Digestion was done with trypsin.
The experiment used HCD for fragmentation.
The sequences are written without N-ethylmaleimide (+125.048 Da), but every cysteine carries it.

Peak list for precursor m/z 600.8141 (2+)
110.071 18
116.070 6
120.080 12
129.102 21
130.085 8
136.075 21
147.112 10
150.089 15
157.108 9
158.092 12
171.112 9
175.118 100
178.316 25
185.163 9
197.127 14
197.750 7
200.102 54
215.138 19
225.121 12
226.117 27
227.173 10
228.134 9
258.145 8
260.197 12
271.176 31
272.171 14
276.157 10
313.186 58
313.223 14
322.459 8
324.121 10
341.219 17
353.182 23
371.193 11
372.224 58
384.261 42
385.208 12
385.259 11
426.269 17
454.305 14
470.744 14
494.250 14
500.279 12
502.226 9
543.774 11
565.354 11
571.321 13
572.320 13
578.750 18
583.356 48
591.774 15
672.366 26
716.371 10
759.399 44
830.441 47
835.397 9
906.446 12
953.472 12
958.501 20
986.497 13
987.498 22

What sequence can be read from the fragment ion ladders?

The neutral mass of the precursor (m/z 600.8141, 2+) is 1199.614 Da.

Start at 19.018 (water plus a proton) and follow the y series from the C-terminus:
y1 175.118: +156.100 = R
y2 272.171: +97.053 = P
y3 385.259: +113.088 = L/I
y4 500.279: +115.020 = D
y5 571.321: +71.042 = A
y6 672.366: +101.045 = T
y7 759.399: +87.033 = S
y8 830.441: +71.042 = A
y9 958.501: +128.060 = Q
Step from the final y ion to the whole peptide (MH+): 242.12 = possibly E + L/I, or K + N, or N + Q (order not shown)

Putting the steps together: <242.12>QASTADLPR. This is not a full sequence. Leu and Ile weigh the same, so both are written L.

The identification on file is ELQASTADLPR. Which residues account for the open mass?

The gap of 242.12 is EL, calculated 242.127.
Total: 1199.615 Da calculated, 1199.614 Da from the precursor.

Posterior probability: 99%
Fragment assignments: 175.118 y1; 272.171 y2; 385.259 y3; 500.279 y4; 571.321 y5; 672.366 y6; 759.399 y7; 830.441 y8; 958.501 y9; 371.193 b3; 157.108 y1-H2O; 158.092 y1-NH3; 470.744 y9-H2O^2; 225.121 b2-H2O; 353.182 b3-H2O; 215.138 a2; 313.186 internal LQA